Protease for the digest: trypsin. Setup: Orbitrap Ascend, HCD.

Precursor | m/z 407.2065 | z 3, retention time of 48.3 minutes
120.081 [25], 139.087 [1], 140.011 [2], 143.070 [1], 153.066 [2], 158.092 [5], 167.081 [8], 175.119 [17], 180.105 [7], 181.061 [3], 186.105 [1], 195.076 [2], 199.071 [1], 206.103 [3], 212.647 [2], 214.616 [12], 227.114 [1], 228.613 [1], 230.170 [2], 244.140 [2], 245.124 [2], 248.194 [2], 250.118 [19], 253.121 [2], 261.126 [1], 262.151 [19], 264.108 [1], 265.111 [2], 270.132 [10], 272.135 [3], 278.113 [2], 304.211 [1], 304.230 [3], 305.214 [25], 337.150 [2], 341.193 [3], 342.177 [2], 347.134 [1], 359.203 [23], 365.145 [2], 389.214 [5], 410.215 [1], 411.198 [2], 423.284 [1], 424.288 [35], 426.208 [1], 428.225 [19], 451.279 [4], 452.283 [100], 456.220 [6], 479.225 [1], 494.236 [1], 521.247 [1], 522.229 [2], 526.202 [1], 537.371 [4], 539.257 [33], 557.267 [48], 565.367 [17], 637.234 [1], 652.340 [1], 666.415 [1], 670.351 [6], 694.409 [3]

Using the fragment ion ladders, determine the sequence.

The precursor at m/z 407.2065 with charge 3+ has a neutral mass of 1218.598 Da.

y ladder, starting at 19.018 for water plus a proton, read from the C-terminus:
y1 175.119: +156.101 = R
y2 262.151: +87.032 = S
y3 359.203: +97.052 = P
y4 526.202: +166.999 = S(+79.97)
Whole peptide (MH+) minus the last y ion: 693.40 = a gap, not read here

b ions: N-terminus first, starting mass one proton (1.007):
b1 452.283: +451.276 = F with the terminal +304.21
b2 565.367: +113.084 = L/I
b3 694.409: +129.042 = E

Match: (tmtpro)-FLES(ph)PSR, calculated mass 1218.597 Da. The masses do not tell L from I, so that choice is not read from the ladders.

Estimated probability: 0.99
Peaks accounted for: y1 at 175.119, y2 at 262.151, y3 at 359.203, y3++ at 180.105, y4 at 526.202, b1 at 452.283, b2 at 565.367, b3 at 694.409, y1-NH3 at 158.092, y2-H2O at 244.140, y2-NH3 at 245.124, y3-H2O at 341.193, y3-NH3 at 342.177, y4-H3PO4 at 428.225, y4-H3PO4++ at 214.616, y5-H3PO4 at 557.267, y5-H2O at 637.234, y6-H3PO4 at 670.351, a1 at 424.288, a2 at 537.371, a3 at 666.415, Imm-F at 120.081, whole tag at 305.214